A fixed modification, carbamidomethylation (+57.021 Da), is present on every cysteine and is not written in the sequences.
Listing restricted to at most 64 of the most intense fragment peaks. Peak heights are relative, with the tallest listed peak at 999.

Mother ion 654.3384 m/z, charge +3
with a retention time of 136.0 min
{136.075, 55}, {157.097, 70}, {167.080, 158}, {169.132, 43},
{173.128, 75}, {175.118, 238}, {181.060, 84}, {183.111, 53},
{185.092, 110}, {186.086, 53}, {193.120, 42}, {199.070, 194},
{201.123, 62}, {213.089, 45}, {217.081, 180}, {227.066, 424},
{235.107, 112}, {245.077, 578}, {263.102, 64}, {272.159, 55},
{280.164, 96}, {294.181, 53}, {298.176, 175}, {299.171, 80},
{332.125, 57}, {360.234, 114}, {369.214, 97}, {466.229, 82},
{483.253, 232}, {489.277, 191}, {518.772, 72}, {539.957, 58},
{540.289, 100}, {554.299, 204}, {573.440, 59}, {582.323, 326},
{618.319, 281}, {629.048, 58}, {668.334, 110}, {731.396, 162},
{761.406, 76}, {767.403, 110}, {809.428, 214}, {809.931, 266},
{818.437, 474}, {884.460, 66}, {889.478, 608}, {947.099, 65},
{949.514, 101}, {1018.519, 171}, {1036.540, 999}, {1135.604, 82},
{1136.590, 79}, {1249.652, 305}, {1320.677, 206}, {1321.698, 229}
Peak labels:
m/z 175.118: y1
m/z 360.234: y3
m/z 489.277: y4
m/z 618.319: y5
m/z 731.396: y6
m/z 818.437: y7
m/z 889.478: y8
m/z 1036.540: y9
m/z 518.772: y9^2
m/z 1135.604: y10
m/z 1249.652: y11
m/z 1320.677: y12
m/z 809.428: y15^2
m/z 539.957: y15^3
m/z 245.077: b2
m/z 1018.519: y9-H2O
m/z 227.066: b2-H2O
m/z 217.081: a2
m/z 157.097: int. PS-CO
m/z 167.080: int. PS-H2O
m/z 173.128: int. SL-CO
m/z 183.111: int. SL-H2O
m/z 185.092: int. PS
m/z 186.086: int. AN
m/z 201.123: int. SL
m/z 272.159: int. SLA
m/z 280.164: int. PSL-H2O
m/z 298.176: int. PSL
m/z 299.171: int. LAN
m/z 369.214: int. PSLA
m/z 483.253: int. PSLAN
m/z 582.323: int. PSLANV
m/z 540.289: y15^3 isotope
m/z 809.931: y15^2 isotope
Putative peptide: EDVPSLANVFASLEEGKR
Conf.: 0.99
PTMs: none | Calculated monoisotopic mass: 1959.9902 Da | Error: +1.6 ppm | Share of listed intensity explained: 79% | Measured neutral mass: 1959.993 Da | Residues the ladder does not order: E1-D2, P4-L6, G16-K17

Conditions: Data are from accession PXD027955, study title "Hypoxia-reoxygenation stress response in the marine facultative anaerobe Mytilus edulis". Sample from Mytilus edulis. Conditions of this sample: material: digestive gland mitochondria; extract: phosphoprotein enrichment; treatment: hypoxia-reoxygenation (10 min anoxia, 15 min reoxygenation). Digested with trypsin. Acquired on Q Exactive.